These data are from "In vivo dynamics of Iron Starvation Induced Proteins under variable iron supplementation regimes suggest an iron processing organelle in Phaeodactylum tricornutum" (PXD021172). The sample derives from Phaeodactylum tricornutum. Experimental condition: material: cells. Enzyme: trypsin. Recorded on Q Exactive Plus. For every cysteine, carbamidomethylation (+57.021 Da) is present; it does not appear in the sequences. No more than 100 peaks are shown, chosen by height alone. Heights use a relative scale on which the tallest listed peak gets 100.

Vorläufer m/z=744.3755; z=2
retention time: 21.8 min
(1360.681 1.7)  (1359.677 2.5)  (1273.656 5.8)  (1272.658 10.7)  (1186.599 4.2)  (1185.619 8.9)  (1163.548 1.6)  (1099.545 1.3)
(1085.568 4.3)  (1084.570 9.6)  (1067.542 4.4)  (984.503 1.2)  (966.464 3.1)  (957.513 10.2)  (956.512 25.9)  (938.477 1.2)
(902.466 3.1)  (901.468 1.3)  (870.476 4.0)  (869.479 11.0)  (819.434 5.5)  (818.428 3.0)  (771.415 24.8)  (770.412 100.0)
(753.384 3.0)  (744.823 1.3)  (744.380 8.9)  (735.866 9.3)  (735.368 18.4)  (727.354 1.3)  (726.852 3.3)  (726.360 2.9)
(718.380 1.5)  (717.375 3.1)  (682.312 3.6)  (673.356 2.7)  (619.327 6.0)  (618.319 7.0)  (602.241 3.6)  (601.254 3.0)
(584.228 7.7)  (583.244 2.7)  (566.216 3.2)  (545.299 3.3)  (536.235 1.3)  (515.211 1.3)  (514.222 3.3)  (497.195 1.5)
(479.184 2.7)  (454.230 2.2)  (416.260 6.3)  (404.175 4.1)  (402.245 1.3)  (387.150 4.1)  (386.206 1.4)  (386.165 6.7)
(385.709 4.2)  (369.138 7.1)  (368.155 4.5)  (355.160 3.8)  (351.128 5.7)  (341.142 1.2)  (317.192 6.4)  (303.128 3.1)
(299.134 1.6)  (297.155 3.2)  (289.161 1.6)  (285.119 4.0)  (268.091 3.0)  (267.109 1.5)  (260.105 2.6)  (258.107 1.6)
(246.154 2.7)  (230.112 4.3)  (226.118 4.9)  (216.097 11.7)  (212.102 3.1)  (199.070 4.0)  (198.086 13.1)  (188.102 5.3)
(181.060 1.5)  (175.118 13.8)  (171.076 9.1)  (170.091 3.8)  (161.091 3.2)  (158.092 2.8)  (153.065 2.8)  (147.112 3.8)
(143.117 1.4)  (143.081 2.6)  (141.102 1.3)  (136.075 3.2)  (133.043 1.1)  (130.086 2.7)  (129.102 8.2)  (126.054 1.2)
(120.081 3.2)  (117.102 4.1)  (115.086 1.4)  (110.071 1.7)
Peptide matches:
- QSSTQSVPQEVAAR | secure, 99%
Molecular formula: C60H102N20O24; Share of listed intensity explained: 69%; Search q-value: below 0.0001
Explained peaks:
115.086: int AA-CO
143.081: int AA
158.092: y1-NH3
175.118: y1
188.102: a2
198.086: b2-H2O
199.070: b2-NH3
212.102: int TQ-H2O
216.097: b2
226.118: int PQ
230.112: int TQ
246.154: y2
258.107: int QE
285.119: b3-H2O
303.128: b3
317.192: y3
355.160: int PQE
385.709: y7++
386.165: b4-H2O
387.150: b4-NH3
404.175: b4
416.260: y4
454.230: int VPQE
514.222: b5-H2O
515.211: b5-NH3
545.299: y5
601.254: b6-H2O
602.241: b6-NH3
673.356: y6
735.368: prec-H2O++
735.866: prec-H2O++ M+1
753.384: y7-NH3
770.412: y7
771.415: y7 M+1
869.479: y8
870.476: y8 M+1
956.512: y9
957.513: y9 M+1
1067.542: y10-NH3
1084.570: y10
1085.568: y10 M+1
1185.619: y11
1272.658: y12
1273.656: y12 M+1
1359.677: y13
1360.681: y13 M+1